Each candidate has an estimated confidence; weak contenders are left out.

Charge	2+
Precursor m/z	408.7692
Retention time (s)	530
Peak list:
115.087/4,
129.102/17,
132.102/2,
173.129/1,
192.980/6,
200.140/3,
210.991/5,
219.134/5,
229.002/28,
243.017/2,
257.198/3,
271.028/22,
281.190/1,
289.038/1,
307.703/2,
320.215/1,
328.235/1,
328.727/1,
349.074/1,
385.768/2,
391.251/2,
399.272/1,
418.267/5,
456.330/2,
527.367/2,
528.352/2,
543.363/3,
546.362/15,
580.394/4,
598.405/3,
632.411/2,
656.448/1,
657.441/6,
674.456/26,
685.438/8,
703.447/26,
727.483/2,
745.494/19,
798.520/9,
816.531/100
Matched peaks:
ion	m/z
precursor	816.531
y6	674.456
y7	745.494
y5	546.362
b7	685.438
a7	657.441
y4	418.267
y2	219.134
b6-18	580.394
a2	115.087
b6	598.405
b4^2+	200.140
y7-18	727.483
b5	527.367
y5-18	528.352
y1	132.102
int. AKKK	456.330
y6-18^2+	328.727
y6-18	656.448
int. AKK	328.235
b4	399.272
Potential peptides:
1. AAKKKASL (confidence 99%)
Modifications: none; Elemental formula: C36H69N11O10; Precursor error: +1.2 ppm; Share of listed intensity explained: 61%; Bonds covered: 7 of 7; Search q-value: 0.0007; Protein: Forkhead box protein O1 (FOXO1, Q12778); Protein's organism: Homo sapiens; Residues the ladder does not order: none

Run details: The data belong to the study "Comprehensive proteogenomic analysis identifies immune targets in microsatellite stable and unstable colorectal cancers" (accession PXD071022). The biological source of the sample is Homo sapiens. Digestion: none; peptides measured without protease treatment. The mass spectrometer was Orbitrap Ascend.